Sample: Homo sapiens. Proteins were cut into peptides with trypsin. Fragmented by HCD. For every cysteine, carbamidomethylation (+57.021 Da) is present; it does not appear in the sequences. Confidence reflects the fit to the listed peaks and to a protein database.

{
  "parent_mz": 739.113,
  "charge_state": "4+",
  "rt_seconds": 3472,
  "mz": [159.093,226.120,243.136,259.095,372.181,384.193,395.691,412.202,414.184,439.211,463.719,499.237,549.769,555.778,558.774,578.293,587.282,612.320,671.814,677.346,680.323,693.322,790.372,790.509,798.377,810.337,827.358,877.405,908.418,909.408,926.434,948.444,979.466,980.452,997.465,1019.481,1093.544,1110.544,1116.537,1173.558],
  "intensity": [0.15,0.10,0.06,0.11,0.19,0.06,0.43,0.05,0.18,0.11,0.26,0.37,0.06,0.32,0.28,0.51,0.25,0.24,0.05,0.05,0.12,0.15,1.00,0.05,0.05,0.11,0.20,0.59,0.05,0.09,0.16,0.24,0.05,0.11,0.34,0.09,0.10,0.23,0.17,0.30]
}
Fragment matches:
ion	m/z
immonium W	159.093
b2	226.120
int(LE)	243.136
int(EE)	259.095
int(LEE)	372.181
y8(2+)	395.691
int(WGPA)	412.202
y9(2+)	439.211
y12-H2O(2+)	549.769
y12(2+)	558.774
y6	578.293
y13(2+)	587.282
y14-NH3(2+)	671.814
y14(2+)	680.323
y7	693.322
y8	790.372
b8-NH3	810.337
b8	827.358
y9	877.405
b9-H2O	908.418
b9-NH3	909.408
b9	926.434
y10	948.444
b10	997.465
y11	1019.481
b11	1110.544
y12	1116.537
y13	1173.558
Possible sequences:
  QPQSGEEAVALLEELWGPAASPDGSSATR, very strong
Formula: C126H197N35O47
Explained intensity: 77%
Bond coverage: 14 of 28
Protein: Zinc finger protein 444 (ZNF444, Q8N0Y2)
Protein positions: 84-112
Observed mass: 2952.423 Da
Residues whose order the peaks leave open: Q1-P2, Q3-A8, L12-L15, G24-R29